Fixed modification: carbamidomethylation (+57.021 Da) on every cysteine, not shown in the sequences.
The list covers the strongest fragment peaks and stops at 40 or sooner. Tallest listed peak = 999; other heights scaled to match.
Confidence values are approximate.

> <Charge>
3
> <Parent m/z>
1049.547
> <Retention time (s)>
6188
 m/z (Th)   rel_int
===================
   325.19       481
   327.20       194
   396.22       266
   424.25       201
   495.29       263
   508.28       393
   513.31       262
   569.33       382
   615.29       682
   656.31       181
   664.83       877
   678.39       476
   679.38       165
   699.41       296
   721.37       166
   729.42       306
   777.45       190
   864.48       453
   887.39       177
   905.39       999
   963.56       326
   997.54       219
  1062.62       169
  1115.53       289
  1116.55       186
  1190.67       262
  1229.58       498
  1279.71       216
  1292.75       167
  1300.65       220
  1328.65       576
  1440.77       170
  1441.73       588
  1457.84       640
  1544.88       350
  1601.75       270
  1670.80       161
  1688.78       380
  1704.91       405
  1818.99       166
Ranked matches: {"SDTQRDTTPLNVLCSPGIQVVSVGIKDVF picked at isotope +1": 0.90}
PTMs: only the fixed ones
Calculated monoisotopic mass: 3144.6125 Da
Explained intensity: 84%
Taxon: Homo sapiens
Order not fixed by the main ion series: S1-T8, P9-L10, P16-I18, G24-I25, K26-F29
Identified fragments: int PLN (325.19), int LNV (327.20), int PGIQ (396.22), int PLNV (424.25), int PGIQV (495.29), y_4 (508.28), b_11++ (615.29), b_12-NH3++ (656.31), b_12++ (664.83), y_6 (678.39), b_13++ (721.37), y_14++ (729.42), y_7 (777.45), y_8 (864.48), b_8-H2O (887.39), b_8 (905.39), y_9 (963.56), y_10 (1062.62), b_10 (1115.53), y_11 (1190.67), b_11 (1229.58), a_12 (1300.65), b_12 (1328.65), b_13 (1441.73), y_14 (1457.84), y_15 (1544.88), b_14 (1601.75), b_15-H2O (1670.80), b_15 (1688.78), y_16 (1704.91)

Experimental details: Organism: Homo sapiens. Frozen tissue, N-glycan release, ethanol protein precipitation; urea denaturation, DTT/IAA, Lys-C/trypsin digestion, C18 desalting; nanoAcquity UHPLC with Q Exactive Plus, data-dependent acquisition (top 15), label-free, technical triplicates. Recorded for this sample: material: lung tissue; clinical group: adjacent non-malignant lung tissue; method: nanoLC-MS/MS, Q Exactive Plus, data-dependent, label-free. Precursor fragmentation: HCD.